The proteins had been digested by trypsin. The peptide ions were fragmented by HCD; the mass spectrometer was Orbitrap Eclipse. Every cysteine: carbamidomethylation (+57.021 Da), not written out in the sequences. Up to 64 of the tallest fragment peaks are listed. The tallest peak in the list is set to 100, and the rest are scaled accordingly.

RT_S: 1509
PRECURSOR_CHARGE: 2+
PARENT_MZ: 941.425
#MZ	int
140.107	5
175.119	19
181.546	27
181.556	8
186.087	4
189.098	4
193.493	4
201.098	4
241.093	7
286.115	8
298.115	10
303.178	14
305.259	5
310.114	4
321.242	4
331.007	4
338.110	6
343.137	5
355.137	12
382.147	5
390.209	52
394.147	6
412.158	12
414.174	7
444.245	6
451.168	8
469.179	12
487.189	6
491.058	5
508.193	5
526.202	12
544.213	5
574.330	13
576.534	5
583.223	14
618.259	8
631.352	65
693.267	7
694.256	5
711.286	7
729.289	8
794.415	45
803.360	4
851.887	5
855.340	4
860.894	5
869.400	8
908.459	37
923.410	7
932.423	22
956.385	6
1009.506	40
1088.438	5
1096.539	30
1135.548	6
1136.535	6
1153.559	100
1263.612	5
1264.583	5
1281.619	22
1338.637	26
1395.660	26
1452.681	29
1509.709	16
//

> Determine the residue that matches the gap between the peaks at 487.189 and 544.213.
The interval measures 57.024 and matches glycine (G), residue mass 57.021.

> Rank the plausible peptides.
GSGGGGGGGGQGSTNYGK[+56.0262]SQR
Probability correct: 0.90
Other contenders: nothing close

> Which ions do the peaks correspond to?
{"y1": 175.119, "internal GQ": 186.087, "b4-18": 241.093, "b5-18": 298.115, "y2": 303.178, "b6-18": 355.137, "y3": 390.209, "b7-18": 412.158, "b8-18": 469.179, "b8": 487.189, "b9-18": 526.202, "b9": 544.213, "y4": 574.330, "b10-18": 583.223, "y5": 631.352, "b11-18": 711.286, "b11": 729.289, "y6": 794.415, "b13-18": 855.340, "y19^2": 869.400, "y7": 908.459, "prec-18^2": 932.423, "b14-18": 956.385, "y8": 1009.506, "b15": 1088.438, "y9": 1096.539, "y10-18": 1135.548, "y10-17": 1136.535, "y10": 1153.559, "y11-18": 1263.612, "y11-17": 1264.583, "y11": 1281.619, "y12": 1338.637, "y13": 1395.660, "y14": 1452.681, "y15": 1509.709}

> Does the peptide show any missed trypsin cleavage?
No, none.

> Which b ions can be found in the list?
b8, b9, b11 and b15.

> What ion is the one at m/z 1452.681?
The ion y14 gives the peak at m/z 1452.681; it corresponds to the last 14 residues (GGGQGSTNYGKSQR), charge 1+.